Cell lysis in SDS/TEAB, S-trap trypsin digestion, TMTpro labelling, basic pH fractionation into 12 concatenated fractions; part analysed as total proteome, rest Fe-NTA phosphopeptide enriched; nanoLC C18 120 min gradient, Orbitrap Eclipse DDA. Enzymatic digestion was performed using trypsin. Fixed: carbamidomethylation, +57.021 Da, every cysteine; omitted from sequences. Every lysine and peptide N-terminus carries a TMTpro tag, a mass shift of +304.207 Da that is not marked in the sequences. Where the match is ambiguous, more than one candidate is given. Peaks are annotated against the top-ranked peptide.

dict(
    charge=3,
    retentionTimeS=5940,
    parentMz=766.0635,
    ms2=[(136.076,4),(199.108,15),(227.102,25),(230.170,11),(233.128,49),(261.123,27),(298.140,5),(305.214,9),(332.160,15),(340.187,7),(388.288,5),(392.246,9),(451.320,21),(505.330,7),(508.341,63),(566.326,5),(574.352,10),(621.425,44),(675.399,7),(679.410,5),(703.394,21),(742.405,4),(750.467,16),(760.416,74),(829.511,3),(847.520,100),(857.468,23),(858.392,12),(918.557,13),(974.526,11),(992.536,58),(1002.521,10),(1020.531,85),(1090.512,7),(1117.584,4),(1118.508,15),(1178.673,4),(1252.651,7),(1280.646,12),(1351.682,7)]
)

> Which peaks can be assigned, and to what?
immonium Y 136.076 | internal PE-CO 199.108 | internal PE 227.102 | internal PY-CO 233.128 | internal PY 261.123 | internal APE 298.140 | tag ion 305.214 | internal PYA 332.160 | internal PEL 340.187 | b1 392.246 | y1 451.320 | b2 505.330 | y2 508.341 | b3-H3PO4 574.352 | y3 621.425 | b4-H3PO4 703.394 | y4 750.467 | b5-H3PO4 760.416 | y5-H2O 829.511 | y5 847.520 | b6-H3PO4 857.468 | b5 858.392 | y6 918.557 | b7-H3PO4 1020.531 | a7 1090.512 | b8-H3PO4 1117.584 | b7 1118.508 | y8 1178.673 | b9-H3PO4 1280.646 | b10-H3PO4 1351.682

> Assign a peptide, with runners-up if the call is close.
SLS[Phospho]EGPYPYAPELGK
Estimated confidence: 0.99

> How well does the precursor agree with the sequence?
Since the calculated m/z is 766.0634, the error works out to +0.1 ppm.